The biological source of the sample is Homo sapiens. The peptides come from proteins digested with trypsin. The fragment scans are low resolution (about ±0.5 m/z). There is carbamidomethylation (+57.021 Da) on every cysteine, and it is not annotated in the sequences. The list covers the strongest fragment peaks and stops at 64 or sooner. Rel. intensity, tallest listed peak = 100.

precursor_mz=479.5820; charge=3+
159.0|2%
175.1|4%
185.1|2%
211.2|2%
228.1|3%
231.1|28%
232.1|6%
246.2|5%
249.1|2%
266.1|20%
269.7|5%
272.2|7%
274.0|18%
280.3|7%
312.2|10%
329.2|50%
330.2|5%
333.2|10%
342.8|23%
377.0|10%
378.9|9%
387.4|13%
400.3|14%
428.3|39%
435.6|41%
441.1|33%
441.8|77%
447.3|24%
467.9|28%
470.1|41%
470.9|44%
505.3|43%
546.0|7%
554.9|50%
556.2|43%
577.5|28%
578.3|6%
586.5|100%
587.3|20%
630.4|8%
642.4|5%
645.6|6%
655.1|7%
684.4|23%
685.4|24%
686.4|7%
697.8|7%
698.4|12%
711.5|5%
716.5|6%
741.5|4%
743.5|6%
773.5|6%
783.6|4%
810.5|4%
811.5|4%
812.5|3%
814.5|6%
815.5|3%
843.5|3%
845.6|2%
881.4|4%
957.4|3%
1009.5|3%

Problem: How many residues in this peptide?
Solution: Peptide length = 12 residues.

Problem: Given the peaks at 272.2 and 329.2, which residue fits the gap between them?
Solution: Spacing 57.0 -> glycine (G), residue mass 57.0.

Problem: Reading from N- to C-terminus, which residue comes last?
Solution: Arginine (R)

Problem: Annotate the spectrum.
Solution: y1 +R = 175.1, y2 +P = 272.2, y3 +G = 329.2, y4 +V = 428.3, y5 +Q = 556.2, y6 +E = 685.4, y7 +E = 814.5, y10++ +PLM[Oxidation] = 586.5, b2 +KH = 266.1, b6++ = 377.0, b7 +E = 881.4, b7++ = 441.1, b8 +Q = 1009.5, b8++ = 505.3, b9++ +V = 554.9, y10-H2O++ = 577.5, b2-NH3 = 249.1, y3-NH3 or b5++ = 312.2, y6 13C = 686.4, y7 13C = 815.5

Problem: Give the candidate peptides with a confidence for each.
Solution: KHPLM[Oxidation]EEQVGPR
Confidence: 0.99